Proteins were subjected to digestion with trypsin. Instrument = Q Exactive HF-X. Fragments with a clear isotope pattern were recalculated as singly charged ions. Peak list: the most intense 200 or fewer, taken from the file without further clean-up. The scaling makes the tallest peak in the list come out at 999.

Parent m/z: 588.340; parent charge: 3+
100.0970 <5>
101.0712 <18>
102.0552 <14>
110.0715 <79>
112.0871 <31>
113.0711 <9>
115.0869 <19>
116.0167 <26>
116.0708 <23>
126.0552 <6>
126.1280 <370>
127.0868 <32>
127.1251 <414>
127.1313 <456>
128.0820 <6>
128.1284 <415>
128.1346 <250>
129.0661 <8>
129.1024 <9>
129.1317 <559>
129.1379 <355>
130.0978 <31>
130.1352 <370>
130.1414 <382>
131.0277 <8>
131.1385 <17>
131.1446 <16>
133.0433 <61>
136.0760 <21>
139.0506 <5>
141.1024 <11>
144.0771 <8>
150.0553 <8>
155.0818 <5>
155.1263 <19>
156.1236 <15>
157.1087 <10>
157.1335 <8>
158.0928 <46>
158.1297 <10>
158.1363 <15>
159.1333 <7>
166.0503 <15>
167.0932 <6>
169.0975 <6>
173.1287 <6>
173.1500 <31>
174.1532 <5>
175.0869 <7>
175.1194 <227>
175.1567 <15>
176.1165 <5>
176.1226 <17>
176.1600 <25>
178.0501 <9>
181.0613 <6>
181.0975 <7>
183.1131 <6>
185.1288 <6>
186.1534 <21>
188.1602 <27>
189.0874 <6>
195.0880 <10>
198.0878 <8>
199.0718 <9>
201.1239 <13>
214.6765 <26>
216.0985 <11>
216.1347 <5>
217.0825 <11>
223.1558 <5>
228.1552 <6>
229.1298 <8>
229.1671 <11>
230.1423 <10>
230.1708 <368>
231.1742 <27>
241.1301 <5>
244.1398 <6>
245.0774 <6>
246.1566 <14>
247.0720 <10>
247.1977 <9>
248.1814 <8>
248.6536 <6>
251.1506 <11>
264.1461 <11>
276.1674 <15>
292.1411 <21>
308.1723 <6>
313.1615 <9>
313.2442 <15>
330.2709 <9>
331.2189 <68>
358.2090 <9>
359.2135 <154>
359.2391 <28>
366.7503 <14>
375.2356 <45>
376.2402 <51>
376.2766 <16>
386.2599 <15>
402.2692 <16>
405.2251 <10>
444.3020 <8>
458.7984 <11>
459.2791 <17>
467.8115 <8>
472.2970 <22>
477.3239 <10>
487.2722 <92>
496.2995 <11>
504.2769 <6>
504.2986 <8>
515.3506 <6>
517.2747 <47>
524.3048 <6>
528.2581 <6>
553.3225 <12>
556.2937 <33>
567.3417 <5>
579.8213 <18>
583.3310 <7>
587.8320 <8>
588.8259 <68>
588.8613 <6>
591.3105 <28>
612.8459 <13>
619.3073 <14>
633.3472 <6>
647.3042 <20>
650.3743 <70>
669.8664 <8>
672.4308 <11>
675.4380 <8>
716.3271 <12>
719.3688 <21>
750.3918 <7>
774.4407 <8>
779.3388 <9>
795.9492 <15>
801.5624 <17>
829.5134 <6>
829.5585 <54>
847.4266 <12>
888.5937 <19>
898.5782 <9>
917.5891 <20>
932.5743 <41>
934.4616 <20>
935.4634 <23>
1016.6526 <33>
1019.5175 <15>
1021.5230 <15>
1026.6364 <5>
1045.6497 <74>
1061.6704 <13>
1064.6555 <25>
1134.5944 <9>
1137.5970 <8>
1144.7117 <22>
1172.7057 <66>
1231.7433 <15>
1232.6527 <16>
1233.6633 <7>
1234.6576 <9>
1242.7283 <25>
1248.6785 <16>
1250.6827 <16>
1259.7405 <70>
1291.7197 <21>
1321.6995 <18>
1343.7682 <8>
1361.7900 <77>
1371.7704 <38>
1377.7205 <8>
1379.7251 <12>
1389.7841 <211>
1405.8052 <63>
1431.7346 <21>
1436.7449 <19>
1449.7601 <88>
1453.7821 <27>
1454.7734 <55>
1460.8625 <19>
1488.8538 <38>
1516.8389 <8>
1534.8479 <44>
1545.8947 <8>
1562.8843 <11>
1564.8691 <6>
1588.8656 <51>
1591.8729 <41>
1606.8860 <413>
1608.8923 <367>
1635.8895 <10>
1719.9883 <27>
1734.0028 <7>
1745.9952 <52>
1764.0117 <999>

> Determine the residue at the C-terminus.
R, that is, arginine.

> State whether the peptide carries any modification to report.
Yes: a TMT 6/10/11-plex tag on the N-terminus and a TMT 6/10/11-plex tag on K3.

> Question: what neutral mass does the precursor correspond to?
Multiplying (m/z − 1.00728) by 3 gives a neutral mass of 1761.998 Da.

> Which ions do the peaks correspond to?
175.1194: y1 +R | 276.1674: y2 +T | 375.2356: y3 +V | 504.2769: y4 +E | 591.3105: y5 +S | 719.3688: y6 +Q | 847.4266: y7 +Q | 934.4616: y8 +S | 1291.7197: y9 +K[TMT6plex] | 359.2135: b1 +[TMT6plex]-E | 472.2970: b2 +I | 829.5585: b3 +K[TMT6plex] | 458.7984: b4^2 +S | 1172.7057: b6 +QQ | 1259.7405: b7 +S | 157.1087: y1-18 | 158.0928: y1-17 | 358.2090: y3-17 | 898.5782: b4-18 | 1026.6364: b5-18 | 331.2189: a1 | 444.3020: a2 | 801.5624: a3 | 1144.7117: a6 | 1231.7433: a7 | 101.0712: imm(Q) | 102.0552: imm(E) | 112.0871: imm(R-17) | 230.1708: intact tag | 126.1280: reporter | 127.1251: reporter | 127.1313: reporter | 128.1284: reporter | 128.1346: reporter | 129.1317: reporter | 129.1379: reporter | 130.1352: reporter | 130.1414: reporter | 131.1385: reporter | 131.1446: reporter | 176.1226: y1 isotope | 231.1742: intact tag isotope | 935.4634: y8 isotope

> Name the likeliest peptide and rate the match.
[TMT6plex]-EIK[TMT6plex]SQQSEVTR
Estimated confidence: 99%

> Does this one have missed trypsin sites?
missed=1; after K3.